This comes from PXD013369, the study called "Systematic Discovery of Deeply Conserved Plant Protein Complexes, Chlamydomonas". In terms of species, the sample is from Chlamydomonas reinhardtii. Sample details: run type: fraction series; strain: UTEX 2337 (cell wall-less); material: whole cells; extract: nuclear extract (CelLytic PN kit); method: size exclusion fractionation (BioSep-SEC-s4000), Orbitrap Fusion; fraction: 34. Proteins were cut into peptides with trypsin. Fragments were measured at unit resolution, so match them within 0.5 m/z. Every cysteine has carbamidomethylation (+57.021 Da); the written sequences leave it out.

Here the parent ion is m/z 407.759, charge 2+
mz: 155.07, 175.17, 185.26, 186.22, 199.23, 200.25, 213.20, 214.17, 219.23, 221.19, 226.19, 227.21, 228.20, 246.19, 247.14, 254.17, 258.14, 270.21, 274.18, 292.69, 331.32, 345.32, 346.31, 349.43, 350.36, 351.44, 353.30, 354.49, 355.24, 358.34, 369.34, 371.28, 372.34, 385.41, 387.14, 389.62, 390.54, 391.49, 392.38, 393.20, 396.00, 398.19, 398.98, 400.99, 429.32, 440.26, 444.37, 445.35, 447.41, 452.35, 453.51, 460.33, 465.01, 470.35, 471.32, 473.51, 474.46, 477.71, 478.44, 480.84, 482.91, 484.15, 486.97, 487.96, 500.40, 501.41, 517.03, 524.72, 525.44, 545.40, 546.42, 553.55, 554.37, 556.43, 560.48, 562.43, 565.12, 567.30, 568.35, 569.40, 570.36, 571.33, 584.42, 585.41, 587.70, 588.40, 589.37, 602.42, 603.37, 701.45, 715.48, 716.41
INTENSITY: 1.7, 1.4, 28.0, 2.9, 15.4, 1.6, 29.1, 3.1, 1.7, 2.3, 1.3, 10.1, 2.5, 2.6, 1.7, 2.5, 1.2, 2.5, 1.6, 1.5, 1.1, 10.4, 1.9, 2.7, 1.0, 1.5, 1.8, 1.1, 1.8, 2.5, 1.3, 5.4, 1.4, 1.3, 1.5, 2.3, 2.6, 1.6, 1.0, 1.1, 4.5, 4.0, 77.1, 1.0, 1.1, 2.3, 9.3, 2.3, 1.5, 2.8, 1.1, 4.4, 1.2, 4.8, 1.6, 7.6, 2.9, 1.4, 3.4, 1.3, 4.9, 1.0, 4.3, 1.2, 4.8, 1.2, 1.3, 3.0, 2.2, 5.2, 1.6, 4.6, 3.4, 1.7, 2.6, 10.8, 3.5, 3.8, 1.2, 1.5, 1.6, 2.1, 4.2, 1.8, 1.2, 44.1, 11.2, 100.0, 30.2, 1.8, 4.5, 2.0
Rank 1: VLGTVVAR
Estimated probability: 0.99
Modified residues: none
Intensity explained: 58%
Bond coverage: 6 of 7
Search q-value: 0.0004
Neutral mass: 813.503 Da
Order not fixed by the main ion series: A7-R8
Fragment assignments:
| m/z | ion |
|---|---|
| 185.26 | a2 |
| 213.20 | b2 |
| 246.19 | y2 |
| 270.21 | b3 |
| 345.32 | y3 |
| 371.28 | b4 |
| 372.34 | b4+i |
| 398.98 | parent-H2O^2 |
| 444.37 | y4 |
| 445.35 | y4+i |
| 452.35 | b5-H2O |
| 453.51 | b5-H2O+i |
| 470.35 | b5 |
| 471.32 | b5+i |
| 545.40 | y5 |
| 546.42 | y5+i |
| 584.42 | y6-H2O |
| 602.42 | y6 |
| 603.37 | y6+i |
| 715.48 | y7 |
| 716.41 | y7+i |